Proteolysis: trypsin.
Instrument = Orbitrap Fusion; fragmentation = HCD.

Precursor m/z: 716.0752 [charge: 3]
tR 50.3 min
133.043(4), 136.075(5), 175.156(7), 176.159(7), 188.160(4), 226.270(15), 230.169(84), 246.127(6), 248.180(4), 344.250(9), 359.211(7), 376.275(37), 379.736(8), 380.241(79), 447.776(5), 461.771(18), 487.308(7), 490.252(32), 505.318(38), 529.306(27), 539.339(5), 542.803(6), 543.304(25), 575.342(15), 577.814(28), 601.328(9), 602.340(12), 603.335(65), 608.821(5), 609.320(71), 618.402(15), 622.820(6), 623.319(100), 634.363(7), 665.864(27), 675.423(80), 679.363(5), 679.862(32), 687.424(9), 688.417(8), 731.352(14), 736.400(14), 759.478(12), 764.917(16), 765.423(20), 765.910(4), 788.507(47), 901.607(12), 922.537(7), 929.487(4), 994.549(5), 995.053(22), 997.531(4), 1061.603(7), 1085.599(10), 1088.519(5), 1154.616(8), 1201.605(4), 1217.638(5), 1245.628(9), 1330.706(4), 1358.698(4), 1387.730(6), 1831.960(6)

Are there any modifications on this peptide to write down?
Yes, it is modified: a TMT 6/10/11-plex tag on the N-terminus, a TMT 6/10/11-plex tag on K2, carbamidomethylation on C6 and a TMT 6/10/11-plex tag on K12.

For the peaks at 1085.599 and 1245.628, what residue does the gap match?
The step is 160.029; cysteine (C) with carbamidomethylation has residue mass 160.031 and matches it.

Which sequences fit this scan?
(+229.16)-GK(+229.16)DYYC(+57.02)ILGIEK(+229.16)
Reliability: very strong, 99%

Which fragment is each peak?
133.043 [immonium C(cam)]; 136.075 [immonium Y]; 230.169 [whole tag]; 376.275 [y1]; 380.241 [b3^2]; 461.771 [b4^2]; 487.308 [y2-H2O]; 505.318 [y2]; 543.304 [b5^2]; 618.402 [y3]; 623.319 [b6^2]; 675.423 [y4]; 679.862 [b7^2]; 736.400 [b8^2]; 759.478 [b3]; 764.917 [b9^2]; 765.423 [b9^2+i]; 788.507 [y5]; 922.537 [b4]; 1085.599 [b5]; 1217.638 [a6]; 1245.628 [b6]; 1387.730 [y9]